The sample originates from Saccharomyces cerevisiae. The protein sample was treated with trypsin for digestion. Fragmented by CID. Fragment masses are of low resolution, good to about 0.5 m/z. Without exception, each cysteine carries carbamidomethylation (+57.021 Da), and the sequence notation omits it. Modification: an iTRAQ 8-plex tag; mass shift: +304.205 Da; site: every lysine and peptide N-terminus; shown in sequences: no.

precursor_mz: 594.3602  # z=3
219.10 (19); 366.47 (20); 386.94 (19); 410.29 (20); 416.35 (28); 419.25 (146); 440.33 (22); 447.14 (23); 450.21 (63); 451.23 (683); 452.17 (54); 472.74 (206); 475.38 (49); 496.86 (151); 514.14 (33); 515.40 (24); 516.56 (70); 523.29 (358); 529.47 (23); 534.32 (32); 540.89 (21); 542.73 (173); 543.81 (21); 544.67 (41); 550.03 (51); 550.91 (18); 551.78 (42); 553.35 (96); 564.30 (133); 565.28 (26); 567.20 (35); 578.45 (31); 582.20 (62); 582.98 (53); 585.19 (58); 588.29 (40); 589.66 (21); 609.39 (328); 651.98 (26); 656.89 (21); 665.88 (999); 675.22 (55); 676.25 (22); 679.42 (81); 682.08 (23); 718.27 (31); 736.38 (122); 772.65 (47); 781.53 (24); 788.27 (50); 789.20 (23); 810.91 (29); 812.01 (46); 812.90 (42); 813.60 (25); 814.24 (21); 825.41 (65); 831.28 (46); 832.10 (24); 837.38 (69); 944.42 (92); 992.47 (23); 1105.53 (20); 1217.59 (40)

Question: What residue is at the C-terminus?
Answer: It is lysine (K).

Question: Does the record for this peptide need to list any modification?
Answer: Nope.

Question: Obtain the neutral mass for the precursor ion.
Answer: Neutral mass = 3 × (m/z − 1.00728) = 1780.059 Da.

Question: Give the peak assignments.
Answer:
- 451.23: y1
- 564.30: y2
- 679.42: y3
- 736.38: y4
- 837.38: y5
- 419.25: y5 2+
- 475.38: b2
- 416.35: b5 2+
- 944.42: b6
- 472.74: b6 2+
- 523.29: b7 2+
- 551.78: b8 2+
- 1217.59: b9
- 609.39: b9 2+
- 665.88: b10 2+
- 542.73: b8-H2O 2+
- 452.17: y1 13C
- 565.28: y2 13C

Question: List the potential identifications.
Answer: AVLDQITGDLK
Estimated probability: 99%
Alternative assignments: -

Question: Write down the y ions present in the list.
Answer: y1, y2, y3, y4 and y5.

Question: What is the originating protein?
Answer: Peptidyl-tRNA hydrolase 2 (PTH2, P34222), residues 196 to 206.